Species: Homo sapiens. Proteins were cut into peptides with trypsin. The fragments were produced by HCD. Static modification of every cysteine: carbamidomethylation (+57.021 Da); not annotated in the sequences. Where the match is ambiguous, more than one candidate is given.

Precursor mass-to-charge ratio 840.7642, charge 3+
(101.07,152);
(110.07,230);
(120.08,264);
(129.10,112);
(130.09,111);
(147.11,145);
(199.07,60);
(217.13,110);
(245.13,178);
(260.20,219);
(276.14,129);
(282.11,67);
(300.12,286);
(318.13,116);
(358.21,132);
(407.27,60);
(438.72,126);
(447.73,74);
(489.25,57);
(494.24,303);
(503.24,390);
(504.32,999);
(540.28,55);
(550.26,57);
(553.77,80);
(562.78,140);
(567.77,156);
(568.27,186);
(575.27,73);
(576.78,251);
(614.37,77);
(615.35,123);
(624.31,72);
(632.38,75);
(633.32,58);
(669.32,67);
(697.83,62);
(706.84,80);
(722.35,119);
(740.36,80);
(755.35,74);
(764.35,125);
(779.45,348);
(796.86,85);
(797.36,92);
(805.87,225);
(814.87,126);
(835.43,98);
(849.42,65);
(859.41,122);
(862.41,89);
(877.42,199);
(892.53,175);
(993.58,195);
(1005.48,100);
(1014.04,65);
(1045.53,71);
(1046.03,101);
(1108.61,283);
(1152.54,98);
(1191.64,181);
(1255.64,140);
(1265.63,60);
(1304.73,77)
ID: ESTIHTAHQFLM(ox)DTIFQPFLK
How sure: confident, 99%
Mods: oxidation on M12; Formula: C116H174N28O33S; Calculated mass: 2519.2519 Da; Matched intensity: 89%; Cleavages seen: 18 of 20; Taxon: Homo sapiens; Measured neutral mass: 2519.271 Da; Order not fixed by the main ion series: E1-T3
Fragment ions:
mz,ion
101.07,imm. Q
110.07,imm. H
120.08,imm. F
129.10,y1-H2O+
130.09,y1-NH3+
147.11,y1+
199.07,b2-H2O+
217.13,int PF-CO
245.13,int PF
260.20,y2+
276.14,int QF
300.12,b3-H2O+
318.13,b3+
358.21,int PFL
407.27,y3+
494.24,b9-H2O++
503.24,b9++
504.32,y4+
540.28,a5+
550.26,b5-H2O+
567.77,b10-H2O++
568.27,b5+
576.78,b10++
615.35,y5-NH3+
624.31,b11-H2O++
632.38,y5+
633.32,b11++
669.32,b6+
697.83,b12-H2O++
706.84,b12++
722.35,b7-H2O+
740.36,b7+
755.35,b13-H2O++
764.35,b13++
779.45,y6+
805.87,b14-H2O++
814.87,b14++
849.42,a8+
859.41,b8-H2O+
862.41,b15-H2O++
877.42,b8+
892.53,y7+
993.58,y8+
1005.48,b9+
1045.53,y17++
1046.03,y17++ M+1
1108.61,y9+
1152.54,b10+
1191.64,y10-CH4SO+
1255.64,y10+
1265.63,b11+
1304.73,y11-CH4SO+